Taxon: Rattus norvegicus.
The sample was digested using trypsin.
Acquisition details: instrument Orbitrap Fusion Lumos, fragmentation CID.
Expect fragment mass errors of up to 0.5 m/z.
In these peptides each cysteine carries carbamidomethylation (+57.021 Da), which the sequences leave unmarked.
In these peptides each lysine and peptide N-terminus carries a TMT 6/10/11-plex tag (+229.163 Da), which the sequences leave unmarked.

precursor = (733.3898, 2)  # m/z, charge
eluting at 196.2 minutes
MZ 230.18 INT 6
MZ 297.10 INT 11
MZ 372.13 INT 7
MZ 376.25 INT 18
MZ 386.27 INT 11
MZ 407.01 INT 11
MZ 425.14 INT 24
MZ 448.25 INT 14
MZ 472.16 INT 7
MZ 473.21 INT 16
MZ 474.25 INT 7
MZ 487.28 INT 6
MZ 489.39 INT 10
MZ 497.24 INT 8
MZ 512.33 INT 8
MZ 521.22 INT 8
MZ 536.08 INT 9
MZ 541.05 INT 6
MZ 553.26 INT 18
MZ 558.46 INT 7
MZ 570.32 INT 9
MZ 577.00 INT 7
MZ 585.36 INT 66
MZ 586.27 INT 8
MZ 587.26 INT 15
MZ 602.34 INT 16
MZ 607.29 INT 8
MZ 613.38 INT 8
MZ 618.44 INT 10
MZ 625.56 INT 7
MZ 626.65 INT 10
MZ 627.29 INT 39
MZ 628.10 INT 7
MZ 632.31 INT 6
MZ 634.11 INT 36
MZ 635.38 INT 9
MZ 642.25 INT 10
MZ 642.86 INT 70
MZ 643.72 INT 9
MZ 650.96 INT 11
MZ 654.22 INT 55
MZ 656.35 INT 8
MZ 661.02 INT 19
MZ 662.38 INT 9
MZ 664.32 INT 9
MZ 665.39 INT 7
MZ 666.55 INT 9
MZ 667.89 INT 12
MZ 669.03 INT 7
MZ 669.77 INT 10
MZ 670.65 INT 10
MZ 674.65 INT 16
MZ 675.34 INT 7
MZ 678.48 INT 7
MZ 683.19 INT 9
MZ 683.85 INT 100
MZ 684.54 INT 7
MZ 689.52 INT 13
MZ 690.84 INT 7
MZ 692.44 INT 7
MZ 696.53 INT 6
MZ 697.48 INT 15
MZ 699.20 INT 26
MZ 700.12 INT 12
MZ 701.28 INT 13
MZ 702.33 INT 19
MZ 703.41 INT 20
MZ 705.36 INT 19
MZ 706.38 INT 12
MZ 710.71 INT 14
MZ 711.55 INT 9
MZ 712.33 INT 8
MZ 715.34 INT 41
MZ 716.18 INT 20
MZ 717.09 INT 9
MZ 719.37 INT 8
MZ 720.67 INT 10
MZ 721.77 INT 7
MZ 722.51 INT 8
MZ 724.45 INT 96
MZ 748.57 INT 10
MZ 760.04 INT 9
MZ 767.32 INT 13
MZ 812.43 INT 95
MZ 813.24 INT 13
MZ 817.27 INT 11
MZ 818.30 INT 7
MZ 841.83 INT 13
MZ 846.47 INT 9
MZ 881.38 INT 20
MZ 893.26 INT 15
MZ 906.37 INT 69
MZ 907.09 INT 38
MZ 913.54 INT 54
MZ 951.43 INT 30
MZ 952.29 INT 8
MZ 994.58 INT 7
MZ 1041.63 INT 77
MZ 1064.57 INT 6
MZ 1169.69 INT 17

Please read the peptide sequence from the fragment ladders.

The 2+ precursor at m/z 733.3898 corresponds to a neutral mass of 1464.765 Da.

From the C-terminus, the y series, with water plus one proton (19.018) as its origin:
y2 297.10: +278.08 = a gap consistent with D + Y, or F + M, or M + M(+15.99)
y3 425.14: +128.04 = Q
y4 553.26: +128.12 = Q
y5 654.22: +100.96 = T
y6 767.32: +113.10 = L/I
y7 881.38: +114.06 = N
y8 994.58: +113.20 = L/I
Difference between MH+ and the last y ion: 471.19 = a gap consistent with E + L/I, or N + Q, after taking off the terminal +229.16

Beginning at a proton (1.007), read the b ions from the N-terminus:
b2 472.16: +471.15 = a gap consistent with E + L/I, or N + Q, after taking off the terminal +229.16
b3 585.36: +113.20 = L/I
b5 812.43: +227.07 = a gap consistent with A + R, or L/I + N, or Q + V
b6 913.54: +101.11 = T
b7 1041.63: +128.09 = Q
b8 1169.69: +128.06 = Q
Last b ion to whole peptide (MH+, less water): 278.07 = a gap consistent with D + Y, or F + M, or M + M(+15.99)

What the steps support is {471.15}LNLTQQ{278.08}; they leave the rest open. L = Leu or Ile.

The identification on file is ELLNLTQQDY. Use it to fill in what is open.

[+229.1629]-EL weighs 471.290, for the gap of 471.15.
DY weighs 278.090, for the gap of 278.08.
Calculated mass 1464.766 Da; observed 1464.765 Da.

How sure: almost certain
Matched peaks:
297.10  y2
425.14  y3
472.16  b2
553.26  y4
585.36  b3
586.27  b3 13C
654.22  y5
724.45  precursor-H2O²⁺
767.32  y6
812.43  b5
813.24  b5 13C
881.38  y7
913.54  b6
994.58  y8
1041.63  b7
1169.69  b8